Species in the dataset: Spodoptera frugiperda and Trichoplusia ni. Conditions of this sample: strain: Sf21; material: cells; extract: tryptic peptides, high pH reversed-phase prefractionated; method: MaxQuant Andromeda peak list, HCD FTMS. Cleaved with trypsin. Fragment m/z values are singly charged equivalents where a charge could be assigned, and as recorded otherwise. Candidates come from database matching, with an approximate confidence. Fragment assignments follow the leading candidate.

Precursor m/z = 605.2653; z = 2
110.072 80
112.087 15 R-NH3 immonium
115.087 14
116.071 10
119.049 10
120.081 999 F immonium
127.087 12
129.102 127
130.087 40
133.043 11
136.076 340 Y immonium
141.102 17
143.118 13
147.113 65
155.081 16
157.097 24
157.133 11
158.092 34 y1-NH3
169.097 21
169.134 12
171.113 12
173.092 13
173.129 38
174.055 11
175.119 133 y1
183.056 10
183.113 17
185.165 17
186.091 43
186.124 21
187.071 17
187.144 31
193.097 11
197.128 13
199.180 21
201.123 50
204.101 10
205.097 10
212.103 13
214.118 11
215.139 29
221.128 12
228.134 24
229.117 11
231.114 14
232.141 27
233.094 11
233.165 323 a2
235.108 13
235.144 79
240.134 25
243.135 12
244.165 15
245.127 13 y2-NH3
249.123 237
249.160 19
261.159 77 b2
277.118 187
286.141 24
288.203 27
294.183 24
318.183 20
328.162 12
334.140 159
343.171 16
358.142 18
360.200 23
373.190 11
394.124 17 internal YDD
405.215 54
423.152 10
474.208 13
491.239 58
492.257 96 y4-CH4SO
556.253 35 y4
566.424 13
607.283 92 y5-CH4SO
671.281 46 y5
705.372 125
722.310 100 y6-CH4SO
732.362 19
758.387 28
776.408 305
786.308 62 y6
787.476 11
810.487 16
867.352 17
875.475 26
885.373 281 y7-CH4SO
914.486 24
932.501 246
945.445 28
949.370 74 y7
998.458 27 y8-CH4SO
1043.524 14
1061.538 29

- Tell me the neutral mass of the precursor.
  Using (m/z − 1.00728) × 2, the mass is 1208.516 Da.

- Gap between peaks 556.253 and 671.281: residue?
  The gap amounts to 115.028; the matching residue is aspartate (D) at residue mass 115.027.

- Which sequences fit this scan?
  FLYDDFM[+15.9949]SR (0.99)

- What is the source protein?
  Helicase domino (LOC118266794, A0A9R0F3K4, Spodoptera frugiperda), residues 803 to 811 (other genes whose proteins hold it: 2).

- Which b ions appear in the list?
  b2.